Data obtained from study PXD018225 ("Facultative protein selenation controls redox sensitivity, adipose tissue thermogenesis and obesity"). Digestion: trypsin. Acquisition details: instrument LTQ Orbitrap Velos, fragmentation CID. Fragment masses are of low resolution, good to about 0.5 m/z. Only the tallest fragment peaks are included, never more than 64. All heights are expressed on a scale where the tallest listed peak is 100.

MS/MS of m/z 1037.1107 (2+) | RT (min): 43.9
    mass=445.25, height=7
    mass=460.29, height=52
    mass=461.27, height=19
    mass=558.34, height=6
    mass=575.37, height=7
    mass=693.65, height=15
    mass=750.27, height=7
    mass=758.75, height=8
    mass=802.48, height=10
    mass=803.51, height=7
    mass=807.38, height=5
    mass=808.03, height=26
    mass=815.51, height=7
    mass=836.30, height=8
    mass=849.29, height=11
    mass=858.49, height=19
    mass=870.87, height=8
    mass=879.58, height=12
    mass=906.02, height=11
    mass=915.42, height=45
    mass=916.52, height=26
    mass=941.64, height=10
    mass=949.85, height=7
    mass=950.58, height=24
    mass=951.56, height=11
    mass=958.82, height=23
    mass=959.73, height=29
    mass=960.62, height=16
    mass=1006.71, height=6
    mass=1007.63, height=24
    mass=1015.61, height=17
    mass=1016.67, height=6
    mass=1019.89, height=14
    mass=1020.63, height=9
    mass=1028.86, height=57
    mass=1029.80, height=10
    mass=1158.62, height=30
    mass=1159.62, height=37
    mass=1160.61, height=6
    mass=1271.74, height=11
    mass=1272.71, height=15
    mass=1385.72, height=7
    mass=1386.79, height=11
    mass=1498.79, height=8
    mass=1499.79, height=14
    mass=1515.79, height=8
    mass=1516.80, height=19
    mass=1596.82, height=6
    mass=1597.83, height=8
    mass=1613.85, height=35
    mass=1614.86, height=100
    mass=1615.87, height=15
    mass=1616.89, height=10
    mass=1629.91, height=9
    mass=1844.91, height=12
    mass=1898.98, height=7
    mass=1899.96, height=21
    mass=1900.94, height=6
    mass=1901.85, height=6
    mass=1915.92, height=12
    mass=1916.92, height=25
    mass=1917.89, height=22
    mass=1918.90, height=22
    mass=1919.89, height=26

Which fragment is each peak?
460.29  y4
575.37  y5 +D
802.48  y7 +NI
915.42  y8 +I
1515.79  y11 +K(tmt)NE
758.75  y11++
445.25  b2 +(tmt)-SQ
558.34  b3 +I
1271.74  b7
1385.72  b8 +N
693.65  b8++
1613.85  b10 +ID
807.38  b10++
1898.98  b13 +TLA
1596.82  b10-NH3
1158.62  y10 or b6
1028.86  prec-NH3++
461.27  y4 13C
916.52  y8 13C

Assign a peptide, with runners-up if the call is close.
- (tmt)-SQIK(tmt)NEINIDTLAR - 99%

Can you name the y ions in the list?
y4, y5, y7, y8 and y11.

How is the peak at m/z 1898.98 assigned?
Assignment for m/z 1898.98: b13, i.e. the first 13 residues (SQIKNEINIDTLA), charge 1+.